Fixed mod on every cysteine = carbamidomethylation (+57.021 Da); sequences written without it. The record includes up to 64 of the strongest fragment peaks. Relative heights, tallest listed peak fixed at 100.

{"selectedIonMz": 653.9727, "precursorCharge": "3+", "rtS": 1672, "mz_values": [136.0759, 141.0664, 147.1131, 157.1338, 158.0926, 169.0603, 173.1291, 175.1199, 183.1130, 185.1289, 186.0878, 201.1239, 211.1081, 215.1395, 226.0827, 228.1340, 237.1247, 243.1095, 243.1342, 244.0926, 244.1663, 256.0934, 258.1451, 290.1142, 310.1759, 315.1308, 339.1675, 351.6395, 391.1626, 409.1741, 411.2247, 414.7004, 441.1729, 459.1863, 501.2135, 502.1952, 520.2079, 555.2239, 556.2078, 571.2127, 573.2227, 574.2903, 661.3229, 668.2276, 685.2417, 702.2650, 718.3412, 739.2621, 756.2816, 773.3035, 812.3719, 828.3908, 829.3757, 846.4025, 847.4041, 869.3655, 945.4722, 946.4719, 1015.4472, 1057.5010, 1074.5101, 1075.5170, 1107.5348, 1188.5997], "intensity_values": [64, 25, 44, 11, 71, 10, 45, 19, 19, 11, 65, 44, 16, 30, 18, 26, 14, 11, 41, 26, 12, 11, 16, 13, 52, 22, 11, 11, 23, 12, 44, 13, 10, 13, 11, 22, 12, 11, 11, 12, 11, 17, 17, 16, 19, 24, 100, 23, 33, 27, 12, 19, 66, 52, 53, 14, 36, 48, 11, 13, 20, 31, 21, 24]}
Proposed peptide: NAGSENEALEVQGSYTYK
Match probability: 50%
Close rivals: NAGSENEAIEVQGSYTYK, probability 50%
Mass alone cannot separate the I and L versions.
Observed mass: 1958.896 Da
Annotation (first sequence): Imm-Y (136.0759), y1 (147.1131), int AL-CO (157.1338), a2 (158.0926), b2-NH3 (169.0603), int AL (185.1289), b2 (186.0878), int LE-CO (215.1395), b3-NH3 (226.0827), int VQ (228.1340), b3 (243.1095), int LE (243.1342), int EN (244.0926), y2 (310.1759), int NEA (315.1308), int GSYT (409.1741), y3 (411.2247), y7-H2O(2+) (414.7004), b5-H2O (441.1729), b5 (459.1863), b6-H2O (555.2239), b6-NH3 (556.2078), b6 (573.2227), y4 (574.2903), y5 (661.3229), b7-NH3 (685.2417), b7 (702.2650), y6 (718.3412), b8-NH3 (756.2816), b8 (773.3035), y7-H2O (828.3908), y7-NH3 (829.3757), y7 (846.4025), y7 iso1 (847.4041), b9-NH3 (869.3655), y8 (945.4722), b10 (1015.4472), y9-NH3 (1057.5010), y9 (1074.5101)

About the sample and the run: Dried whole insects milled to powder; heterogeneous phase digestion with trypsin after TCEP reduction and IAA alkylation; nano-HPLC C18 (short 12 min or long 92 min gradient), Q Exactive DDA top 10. Digest: trypsin. Acquisition instrument: Q Exactive HF.